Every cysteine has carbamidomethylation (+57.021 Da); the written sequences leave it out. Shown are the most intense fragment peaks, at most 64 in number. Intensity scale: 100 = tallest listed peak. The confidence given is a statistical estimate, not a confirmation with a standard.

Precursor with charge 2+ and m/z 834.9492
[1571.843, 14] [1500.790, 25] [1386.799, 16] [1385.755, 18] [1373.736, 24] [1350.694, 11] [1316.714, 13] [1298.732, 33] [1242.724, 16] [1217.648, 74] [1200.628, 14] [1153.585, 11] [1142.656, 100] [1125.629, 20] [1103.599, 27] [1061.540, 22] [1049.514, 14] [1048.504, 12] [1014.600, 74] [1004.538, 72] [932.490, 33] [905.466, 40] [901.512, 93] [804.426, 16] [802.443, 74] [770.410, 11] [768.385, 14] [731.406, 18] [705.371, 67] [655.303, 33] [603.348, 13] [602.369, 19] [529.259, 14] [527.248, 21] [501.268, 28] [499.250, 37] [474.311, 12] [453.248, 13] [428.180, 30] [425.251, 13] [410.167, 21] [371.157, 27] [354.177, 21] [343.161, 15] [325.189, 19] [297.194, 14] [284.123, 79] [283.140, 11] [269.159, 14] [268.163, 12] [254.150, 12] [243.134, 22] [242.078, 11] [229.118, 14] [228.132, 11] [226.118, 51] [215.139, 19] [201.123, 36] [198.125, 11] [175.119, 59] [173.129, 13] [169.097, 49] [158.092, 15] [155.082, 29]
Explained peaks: y(1)-NH3 (158.092); b(2) (169.097); y(1) (175.119); b(3) (284.123); a(4) (343.161); b(4) (371.157); b(5)-H2O (410.167); b(5) (428.180); y(4) (474.311); a(6) (499.250); b(6) (527.248); y(5) (603.348); b(7) (655.303); y(6) (731.406); b(8) (768.385); y(7) (802.443); y(8) (901.512); y(9) (1014.600); b(11)-NH3 (1049.514); y(10)-NH3 (1125.629); y(10) (1142.656); y(12) (1298.732); y(14) (1500.790); y(15) (1571.843)
Peptide: PADSGVQLVAQESVIR, 0.99
Mods: none | Precursor error: -0.2 ppm | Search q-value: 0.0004 | Protein match: ABC-type branched-chain amino acid transport system, periplasmic component (Rmet_3153, Q1LIK1) | Position in protein: 210-225 | Species: Cupriavidus metallidurans | Measured neutral mass: 1667.884 Da | Specificity: one end was not made by the enzyme

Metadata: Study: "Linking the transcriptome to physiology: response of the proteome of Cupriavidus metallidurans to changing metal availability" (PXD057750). The sample was sourced from Cupriavidus metallidurans CH34. Conditions of this sample: medium: Tris-buffered mineral salt medium with sodium gluconate. Proteins were subjected to digestion with trypsin. Spectra from Orbitrap Exploris 480, fragmentation method HCD.